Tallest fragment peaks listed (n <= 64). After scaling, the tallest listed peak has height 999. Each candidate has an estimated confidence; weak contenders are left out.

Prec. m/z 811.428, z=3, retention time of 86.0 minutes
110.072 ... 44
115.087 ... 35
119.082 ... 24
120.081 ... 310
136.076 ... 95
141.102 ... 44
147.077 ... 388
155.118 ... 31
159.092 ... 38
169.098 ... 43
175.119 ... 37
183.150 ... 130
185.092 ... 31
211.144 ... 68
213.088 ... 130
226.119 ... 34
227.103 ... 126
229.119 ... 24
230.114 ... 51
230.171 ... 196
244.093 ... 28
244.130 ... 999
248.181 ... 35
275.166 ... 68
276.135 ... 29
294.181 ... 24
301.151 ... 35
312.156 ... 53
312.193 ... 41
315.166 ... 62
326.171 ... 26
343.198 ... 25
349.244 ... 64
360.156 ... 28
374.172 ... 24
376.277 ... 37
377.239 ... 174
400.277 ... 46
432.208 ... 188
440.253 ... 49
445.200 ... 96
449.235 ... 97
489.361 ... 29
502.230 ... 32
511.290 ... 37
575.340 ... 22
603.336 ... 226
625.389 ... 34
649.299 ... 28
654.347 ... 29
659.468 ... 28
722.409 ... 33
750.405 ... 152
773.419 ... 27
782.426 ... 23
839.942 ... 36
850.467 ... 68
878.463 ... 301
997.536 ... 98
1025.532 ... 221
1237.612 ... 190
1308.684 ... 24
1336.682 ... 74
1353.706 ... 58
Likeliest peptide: FPEFQFPDVK[TMT6plex]VDPITQAPQ, probability 0.85; alternatively another sequence or form, probability 0.15
Modified residues: a TMT 6/10/11-plex tag on K10
Formula: C112[13C]4H171N24[15N]O32
Calculated monoisotopic mass: 2431.2627 Da
Share of listed intensity explained: 44%
Bonds covered: 7 of 18
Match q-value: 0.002
Protein's organism: Drosophila melanogaster
Neutral mass: 2431.262 Da
Annotated peaks:
120.081 immonium F
147.077 y1
226.119 y2-18
227.103 y2-17
230.171 whole tag
244.130 y2
294.181 int. PIT-18
301.151 int. TQA
312.156 int. PDV
312.193 int. PIT
315.166 y3
326.171 int. DPI
343.198 int. ITQ
360.156 int. FPD
374.172 b3
440.253 int. PITQ
502.230 int. PEFQ
511.290 int. PITQA
649.299 b5
773.419 b11-18^2
782.426 b11^2
839.942 b12^2

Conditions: Source organism: Drosophila melanogaster. Conditions of this sample: extract: iPOND streptavidin pull-down of EdU-labelled nascent chromatin; multiplexed conditions: EdU pulse and thymidine chase replicates. The protease here was trypsin. Fragment ions were generated by HCD.